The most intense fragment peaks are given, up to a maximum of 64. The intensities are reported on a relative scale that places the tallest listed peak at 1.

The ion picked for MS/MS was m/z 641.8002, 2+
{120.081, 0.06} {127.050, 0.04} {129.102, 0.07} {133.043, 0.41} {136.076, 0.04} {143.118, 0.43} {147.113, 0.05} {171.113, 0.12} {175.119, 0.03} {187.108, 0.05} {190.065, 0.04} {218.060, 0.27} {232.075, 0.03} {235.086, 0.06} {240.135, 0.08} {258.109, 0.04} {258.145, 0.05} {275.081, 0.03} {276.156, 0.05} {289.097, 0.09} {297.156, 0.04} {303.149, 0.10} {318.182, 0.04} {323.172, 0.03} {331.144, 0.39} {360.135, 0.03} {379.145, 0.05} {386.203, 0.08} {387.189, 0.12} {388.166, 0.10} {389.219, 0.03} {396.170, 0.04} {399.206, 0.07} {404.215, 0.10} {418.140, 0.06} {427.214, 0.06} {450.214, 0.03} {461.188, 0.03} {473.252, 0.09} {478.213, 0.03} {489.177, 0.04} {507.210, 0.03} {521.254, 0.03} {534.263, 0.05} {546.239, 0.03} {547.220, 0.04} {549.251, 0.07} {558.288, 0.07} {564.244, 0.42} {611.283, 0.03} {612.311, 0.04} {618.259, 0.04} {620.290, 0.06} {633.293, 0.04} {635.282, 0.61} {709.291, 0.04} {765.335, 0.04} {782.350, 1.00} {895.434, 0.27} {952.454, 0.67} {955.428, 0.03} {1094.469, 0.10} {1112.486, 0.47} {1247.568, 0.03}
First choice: GIC[+57.0215]GLFAC[+57.0215]QEK 99%
Mods: carbamidomethylation on C3 and carbamidomethylation on C8
Calculated mass: 1281.5846 Da
Matched intensity: 84%
Bond coverage: 9 of 10
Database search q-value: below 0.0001
Precursor neutral mass: 1281.586 Da
Residues whose order the peaks leave open: G1-I2
Fragment ions: y6 782.350; y8 952.454; y5 635.282; y9 1112.486; a2 143.118; y4 564.244; imm. C(cam) 133.043; b3 331.144; int. C[+57.0215]G 218.060; y7 895.434; y3-NH3 387.189; b2 171.113; a3 303.149; y9-H2O 1094.469; b4 388.166; y3 404.215; int. C[+57.0215]Q 289.097; y3-H2O 386.203; y1-H2O 129.102; imm. F 120.081; int. C[+57.0215]QE 418.140; y2 276.156; int. FAC[+57.0215] 379.145; y1 147.113; y2-H2O 258.145; y4-NH3 547.220; int. C[+57.0215]G-CO 190.065; int. AC[+57.0215]QE 489.177; y5-NH3 618.259; int. GLF 318.182; int. QE 258.109; int. AC[+57.0215] 232.075; y4-H2O 546.239; int. GLFA 389.219; int. C[+57.0215]GLF 478.213; int. AC[+57.0215]Q 360.135

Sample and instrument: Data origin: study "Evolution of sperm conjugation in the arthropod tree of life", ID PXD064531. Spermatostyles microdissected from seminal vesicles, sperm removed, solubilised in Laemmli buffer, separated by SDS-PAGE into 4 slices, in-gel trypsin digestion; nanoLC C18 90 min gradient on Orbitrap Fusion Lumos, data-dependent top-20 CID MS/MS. Experimental condition: organism: Cuerna striata; material: spermatostyles (pooled from several males); extract: SDS-PAGE gel slice, in-gel tryptic digest; fraction: gel slice 4. Proteins were proteolysed with trypsin. Source instrument: Orbitrap Fusion Lumos.